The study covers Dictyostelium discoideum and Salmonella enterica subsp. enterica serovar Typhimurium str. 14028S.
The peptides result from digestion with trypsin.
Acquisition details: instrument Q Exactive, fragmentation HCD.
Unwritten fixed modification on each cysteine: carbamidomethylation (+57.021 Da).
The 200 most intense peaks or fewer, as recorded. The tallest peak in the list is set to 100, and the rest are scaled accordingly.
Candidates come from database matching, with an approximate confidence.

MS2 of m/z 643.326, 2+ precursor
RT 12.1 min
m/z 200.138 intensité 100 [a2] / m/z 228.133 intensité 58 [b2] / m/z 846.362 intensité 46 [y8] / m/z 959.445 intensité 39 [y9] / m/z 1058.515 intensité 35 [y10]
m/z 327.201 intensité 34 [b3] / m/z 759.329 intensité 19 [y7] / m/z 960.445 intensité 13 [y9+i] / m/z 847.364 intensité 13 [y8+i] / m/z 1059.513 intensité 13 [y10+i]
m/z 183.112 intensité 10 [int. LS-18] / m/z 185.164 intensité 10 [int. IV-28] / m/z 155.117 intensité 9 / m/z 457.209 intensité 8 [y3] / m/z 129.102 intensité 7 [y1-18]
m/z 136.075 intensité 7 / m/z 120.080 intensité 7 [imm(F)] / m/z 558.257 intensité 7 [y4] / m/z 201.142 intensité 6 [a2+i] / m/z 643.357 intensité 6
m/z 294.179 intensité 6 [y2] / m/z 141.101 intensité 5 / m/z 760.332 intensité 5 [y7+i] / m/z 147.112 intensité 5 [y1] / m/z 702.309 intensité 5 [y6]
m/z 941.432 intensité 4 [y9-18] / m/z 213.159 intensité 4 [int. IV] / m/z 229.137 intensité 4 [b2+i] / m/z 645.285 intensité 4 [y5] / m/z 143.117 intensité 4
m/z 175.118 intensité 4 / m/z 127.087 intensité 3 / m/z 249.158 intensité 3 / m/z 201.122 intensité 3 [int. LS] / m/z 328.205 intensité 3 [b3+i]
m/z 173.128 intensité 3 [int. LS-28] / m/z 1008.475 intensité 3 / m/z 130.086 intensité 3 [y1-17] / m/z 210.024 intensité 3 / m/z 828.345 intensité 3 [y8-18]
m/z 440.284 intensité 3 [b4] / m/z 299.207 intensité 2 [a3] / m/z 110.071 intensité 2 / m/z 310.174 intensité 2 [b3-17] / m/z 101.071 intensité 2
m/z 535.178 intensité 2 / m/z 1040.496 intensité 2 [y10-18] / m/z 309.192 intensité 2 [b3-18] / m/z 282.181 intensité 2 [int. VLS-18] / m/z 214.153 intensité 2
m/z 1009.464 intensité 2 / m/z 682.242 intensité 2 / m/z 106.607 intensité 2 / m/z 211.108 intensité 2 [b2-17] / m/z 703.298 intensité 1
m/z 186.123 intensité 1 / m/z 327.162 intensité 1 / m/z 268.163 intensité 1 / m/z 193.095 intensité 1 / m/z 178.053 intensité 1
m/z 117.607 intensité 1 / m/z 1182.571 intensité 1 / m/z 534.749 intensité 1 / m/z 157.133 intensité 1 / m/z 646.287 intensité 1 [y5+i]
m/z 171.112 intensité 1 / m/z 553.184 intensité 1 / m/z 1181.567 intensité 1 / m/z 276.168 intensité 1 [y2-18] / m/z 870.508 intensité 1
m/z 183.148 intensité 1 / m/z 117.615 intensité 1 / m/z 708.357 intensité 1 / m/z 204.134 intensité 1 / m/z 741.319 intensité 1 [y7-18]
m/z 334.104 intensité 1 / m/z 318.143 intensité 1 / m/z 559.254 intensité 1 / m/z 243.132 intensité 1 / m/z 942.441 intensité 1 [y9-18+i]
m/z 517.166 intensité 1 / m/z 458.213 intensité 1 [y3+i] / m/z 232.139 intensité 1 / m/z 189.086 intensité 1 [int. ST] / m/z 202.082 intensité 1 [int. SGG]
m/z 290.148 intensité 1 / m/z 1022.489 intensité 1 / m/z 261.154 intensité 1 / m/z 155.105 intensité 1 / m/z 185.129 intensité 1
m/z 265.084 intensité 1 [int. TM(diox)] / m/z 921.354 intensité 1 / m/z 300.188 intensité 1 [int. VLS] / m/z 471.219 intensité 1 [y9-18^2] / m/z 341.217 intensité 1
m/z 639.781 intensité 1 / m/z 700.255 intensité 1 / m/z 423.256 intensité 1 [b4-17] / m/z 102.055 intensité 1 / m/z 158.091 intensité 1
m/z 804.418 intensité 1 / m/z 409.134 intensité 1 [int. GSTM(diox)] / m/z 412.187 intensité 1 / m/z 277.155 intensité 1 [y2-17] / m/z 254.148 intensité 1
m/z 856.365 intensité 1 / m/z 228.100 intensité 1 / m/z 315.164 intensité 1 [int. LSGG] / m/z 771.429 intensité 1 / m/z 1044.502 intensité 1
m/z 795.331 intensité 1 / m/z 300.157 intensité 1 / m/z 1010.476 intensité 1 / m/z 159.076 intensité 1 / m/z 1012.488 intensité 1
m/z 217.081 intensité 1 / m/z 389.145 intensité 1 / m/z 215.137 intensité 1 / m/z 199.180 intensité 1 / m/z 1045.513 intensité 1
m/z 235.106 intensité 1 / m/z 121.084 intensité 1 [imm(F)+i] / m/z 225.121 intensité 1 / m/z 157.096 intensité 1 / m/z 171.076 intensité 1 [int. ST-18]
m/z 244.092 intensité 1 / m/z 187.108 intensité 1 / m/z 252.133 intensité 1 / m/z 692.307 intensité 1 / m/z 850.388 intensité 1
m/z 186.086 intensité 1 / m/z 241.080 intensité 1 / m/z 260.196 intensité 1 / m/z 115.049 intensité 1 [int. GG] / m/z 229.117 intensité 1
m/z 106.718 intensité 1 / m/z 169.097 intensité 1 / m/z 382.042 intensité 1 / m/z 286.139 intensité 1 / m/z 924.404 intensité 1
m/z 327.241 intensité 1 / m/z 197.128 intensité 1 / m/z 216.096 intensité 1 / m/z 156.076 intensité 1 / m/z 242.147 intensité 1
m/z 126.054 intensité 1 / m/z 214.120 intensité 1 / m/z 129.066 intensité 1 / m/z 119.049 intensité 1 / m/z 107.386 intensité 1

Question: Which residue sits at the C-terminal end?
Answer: It is lysine (K).

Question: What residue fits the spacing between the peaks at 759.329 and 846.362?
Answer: The separation is 87.033, consistent with serine (S) at residue mass 87.032.

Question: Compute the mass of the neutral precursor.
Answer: 1284.637 Da = 2 × (m/z − 1.00728).

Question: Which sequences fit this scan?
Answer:
1. NIVLSGGSTM(diox)FK - highly likely

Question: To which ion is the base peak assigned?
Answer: m/z 200.138 = a2; the first 2 residues (NI), charge 1+, minus CO.

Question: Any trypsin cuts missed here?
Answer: No missed sites.